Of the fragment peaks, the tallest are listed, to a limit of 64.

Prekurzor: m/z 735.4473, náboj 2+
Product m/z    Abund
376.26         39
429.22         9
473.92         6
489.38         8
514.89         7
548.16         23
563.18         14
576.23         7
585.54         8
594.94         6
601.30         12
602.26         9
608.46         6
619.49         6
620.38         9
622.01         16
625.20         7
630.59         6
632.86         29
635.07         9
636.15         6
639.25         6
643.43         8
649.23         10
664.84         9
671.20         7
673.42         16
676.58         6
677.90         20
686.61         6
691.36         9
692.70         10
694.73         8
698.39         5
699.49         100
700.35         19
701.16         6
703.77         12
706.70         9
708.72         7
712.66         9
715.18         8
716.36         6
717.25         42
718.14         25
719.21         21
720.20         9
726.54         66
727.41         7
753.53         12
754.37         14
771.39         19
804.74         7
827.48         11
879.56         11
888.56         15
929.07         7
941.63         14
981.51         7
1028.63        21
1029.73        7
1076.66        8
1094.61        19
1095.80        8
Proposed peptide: VQTLSNQPLLK[TMT6plex] - 0.99
Chemical formula: C63[13C]4H117N16[15N]O19
Error: -1.1 ppm
Bond coverage: 7 of 10
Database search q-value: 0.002
Protein: Cell cycle and apoptosis regulator protein 2 (CCAR2, Q8N163)
Protein positions: 113-123
Taxon: Homo sapiens
Measured neutral mass: 1468.880 Da
Peak annotations:
376.26	y1 +K[TMT6plex]
489.38	y2 +L
699.49	y4 +PL
827.48	y5 +Q
941.63	y6 +N
1028.63	y7 +S
514.89	y7++
622.01	y9++ +TL
643.43	b6
771.39	b7 +Q
981.51	b9 +PL
1094.61	b10 +L
754.37	b7-NH3
1076.66	b10-H2O
726.54	precursor-H2O++
700.35	y4 iso1
1029.73	y7 iso1
1095.80	b10 iso1

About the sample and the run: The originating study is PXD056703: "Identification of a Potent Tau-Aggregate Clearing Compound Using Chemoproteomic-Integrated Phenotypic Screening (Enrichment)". The sample originates from Homo sapiens. Sample conditions: strain: SH-SY5Y; material: cell lysate; extract: streptavidin enrichment of probe-labelled proteins. Digestion: trypsin. The fragmentation method was CID, and the measurements were made on Orbitrap Fusion Lumos. Fragment m/z values are accurate only to about 0.5.